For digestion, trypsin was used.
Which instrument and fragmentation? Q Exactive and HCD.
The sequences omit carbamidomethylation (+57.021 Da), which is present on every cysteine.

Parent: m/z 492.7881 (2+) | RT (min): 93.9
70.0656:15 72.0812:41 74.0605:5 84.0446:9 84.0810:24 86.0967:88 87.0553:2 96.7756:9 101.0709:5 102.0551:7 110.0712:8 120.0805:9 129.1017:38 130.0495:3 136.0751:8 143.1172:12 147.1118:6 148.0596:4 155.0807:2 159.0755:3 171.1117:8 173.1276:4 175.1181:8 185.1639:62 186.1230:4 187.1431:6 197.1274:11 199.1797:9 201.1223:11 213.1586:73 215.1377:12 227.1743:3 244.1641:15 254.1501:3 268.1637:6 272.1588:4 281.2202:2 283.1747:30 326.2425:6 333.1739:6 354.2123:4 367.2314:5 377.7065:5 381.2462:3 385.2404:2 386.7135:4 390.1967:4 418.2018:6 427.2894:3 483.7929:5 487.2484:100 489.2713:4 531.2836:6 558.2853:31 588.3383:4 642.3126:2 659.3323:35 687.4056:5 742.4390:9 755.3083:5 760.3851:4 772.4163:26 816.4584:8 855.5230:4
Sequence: VLITAPGKGE (high, 99%)
Mods: none; Formula: C44H77N11O14; Calculated monoisotopic mass: 983.5651 Da; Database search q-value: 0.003; Neutral mass: 983.562 Da; Order taken from the database: V1-L2, K8-G9
Fragment ions: y_1 +E 148.06 | y_3 +KG 333.17 | y_4 +G 390.20 | y_5 +P 487.25 | y_6 +A 558.29 | y_7 +T 659.33 | y_8 +I 772.42 | y_8^2 386.71 | b_2 +VL 213.16 | b_3 +I 326.24 | b_4 +T 427.29 | y_1-H2O 130.05 | y_7-NH3 642.31 | y_8-H2O^2 377.71 | a_2 185.16 | int PG 155.08 | int GK 186.12 | int IT-CO 187.14 | int IT-H2O 197.13 | int LI-CO 199.18 | int IT 215.14 | int LI 227.17 | int PGK 283.17 | int APGK 354.21 | imm P 70.07 | imm V 72.08 | imm T 74.06 | imm E-H2O 84.04 | imm K-NH3 84.08 | imm L/I 86.10 | imm E 102.06